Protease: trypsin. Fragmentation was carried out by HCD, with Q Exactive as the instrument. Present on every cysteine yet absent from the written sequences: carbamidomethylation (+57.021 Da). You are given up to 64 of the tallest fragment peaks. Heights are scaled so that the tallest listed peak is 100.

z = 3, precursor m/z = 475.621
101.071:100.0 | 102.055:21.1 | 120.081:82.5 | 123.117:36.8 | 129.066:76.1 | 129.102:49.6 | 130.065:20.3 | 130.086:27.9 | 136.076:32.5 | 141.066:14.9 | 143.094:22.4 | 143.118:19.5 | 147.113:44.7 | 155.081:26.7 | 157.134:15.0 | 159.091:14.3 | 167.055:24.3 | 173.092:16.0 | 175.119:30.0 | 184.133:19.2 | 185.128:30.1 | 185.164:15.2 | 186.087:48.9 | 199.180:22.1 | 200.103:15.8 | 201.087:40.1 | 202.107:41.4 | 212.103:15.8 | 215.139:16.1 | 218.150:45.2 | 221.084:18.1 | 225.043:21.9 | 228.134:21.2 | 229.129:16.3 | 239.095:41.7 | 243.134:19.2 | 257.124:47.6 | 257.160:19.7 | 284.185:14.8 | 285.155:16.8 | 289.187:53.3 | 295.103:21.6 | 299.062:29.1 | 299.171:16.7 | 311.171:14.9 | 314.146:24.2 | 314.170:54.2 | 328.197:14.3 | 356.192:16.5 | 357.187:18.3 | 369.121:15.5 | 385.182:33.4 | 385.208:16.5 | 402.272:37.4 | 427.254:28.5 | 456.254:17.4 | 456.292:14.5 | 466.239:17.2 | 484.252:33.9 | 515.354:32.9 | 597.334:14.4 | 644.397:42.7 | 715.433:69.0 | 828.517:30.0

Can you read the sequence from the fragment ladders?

Precursor at m/z 475.621 and 3+, hence neutral mass 1423.841 Da.

The y ions, taken from the C-terminus, build up from water plus a proton (19.018):
y1 147.113: +128.095 = K
y2 218.150: +71.037 = A
y3 289.187: +71.037 = A
y4 402.272: +113.085 = L/I
y5 515.354: +113.082 = L/I
y6 644.397: +129.043 = E
y7 715.433: +71.036 = A
y8 828.517: +113.084 = L/I
End of the y ladder to MH+: 596.33 = a gap, left open

b series, reading in from the N-terminus, initial value a proton (1.007):
b? 129.066: +128.059 = possibly Q, or A + G
b? 200.103: +71.037 = A
b? 257.124: +57.021 = G
b? 314.146: +57.022 = G
b? 385.182: +71.036 = A
b? 484.252: +99.070 = V
b? 597.334: +113.082 = L/I

These singly charged ions give only part of the sequence: [128.059]AGGAVLLAELLAAK. L is written for L/I.

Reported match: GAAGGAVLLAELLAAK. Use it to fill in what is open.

128.059: GA, 128.059 by calculation
Its calculated mass is 1423.840 Da, and the precursor gives 1423.841.

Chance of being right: 99%
Annotated peaks: 101.071 (a2) | 102.055 (Imm-E) | 129.066 (b2) | 129.102 (y1-H2O) | 130.086 (y1-NH3) | 147.113 (y1) | 186.087 (AGG internal) | 200.103 (b3) | 218.150 (y2) | 228.134 (GAV internal) | 229.129 (a4) | 257.124 (b4) | 285.155 (GGAV internal) | 289.187 (y3) | 314.146 (b5) | 314.170 (LAE internal) | 357.187 (a6) | 385.182 (b6) | 402.272 (y4) | 427.254 (LLAE internal) | 456.254 (a7) | 466.239 (b7-H2O) | 484.252 (b7) | 515.354 (y5) | 597.334 (b8) | 644.397 (y6) | 715.433 (y7) | 828.517 (y8)